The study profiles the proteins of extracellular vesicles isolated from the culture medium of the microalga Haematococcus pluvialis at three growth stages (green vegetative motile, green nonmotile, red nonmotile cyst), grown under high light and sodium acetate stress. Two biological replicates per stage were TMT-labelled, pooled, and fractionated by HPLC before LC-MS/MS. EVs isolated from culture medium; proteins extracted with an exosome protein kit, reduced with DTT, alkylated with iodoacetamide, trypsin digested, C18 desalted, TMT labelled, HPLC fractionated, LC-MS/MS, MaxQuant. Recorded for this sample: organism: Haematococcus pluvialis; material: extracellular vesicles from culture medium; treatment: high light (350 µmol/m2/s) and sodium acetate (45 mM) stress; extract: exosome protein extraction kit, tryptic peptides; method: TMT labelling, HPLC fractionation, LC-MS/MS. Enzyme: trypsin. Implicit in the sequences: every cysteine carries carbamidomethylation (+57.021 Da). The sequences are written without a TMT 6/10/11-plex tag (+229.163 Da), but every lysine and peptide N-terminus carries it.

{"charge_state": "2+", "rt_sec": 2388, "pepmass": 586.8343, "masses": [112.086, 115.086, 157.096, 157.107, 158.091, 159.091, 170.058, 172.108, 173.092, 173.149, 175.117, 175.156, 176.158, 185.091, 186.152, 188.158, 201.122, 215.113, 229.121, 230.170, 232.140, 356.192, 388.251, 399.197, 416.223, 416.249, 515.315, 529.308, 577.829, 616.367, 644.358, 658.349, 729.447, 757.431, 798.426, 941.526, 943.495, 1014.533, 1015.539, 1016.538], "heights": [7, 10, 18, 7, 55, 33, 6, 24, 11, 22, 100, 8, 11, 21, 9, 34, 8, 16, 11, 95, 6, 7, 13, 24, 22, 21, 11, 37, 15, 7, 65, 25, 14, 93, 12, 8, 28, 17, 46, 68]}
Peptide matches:
1. WVELPSGR | 0.99
Modified residues: only the fixed ones
Chemical formula: C51[13C]4H86N13[15N]O14
Precursor mass error: -1.0 ppm
Explained intensity: 58%
Cleavages seen: 6 of 7
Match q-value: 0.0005
Neutral mass: 1171.654 Da
Matched peaks:
m/z 175.117: y1
m/z 230.170: intact tag
m/z 644.358: b3
m/z 158.091: y1-NH3
m/z 529.308: y5
m/z 159.091: imm W
m/z 658.349: y6
m/z 399.197: y4-NH3
m/z 416.223: y4
m/z 185.091: internal PS
m/z 416.249: b1
m/z 157.096: internal PS-CO
m/z 215.113: y2-NH3
m/z 577.829: prec-H2O 2+
m/z 388.251: a1
m/z 515.315: b2
m/z 941.526: b6
m/z 616.367: a3
m/z 112.086: imm R-NH3
m/z 157.107: y1-H2O
m/z 232.140: y2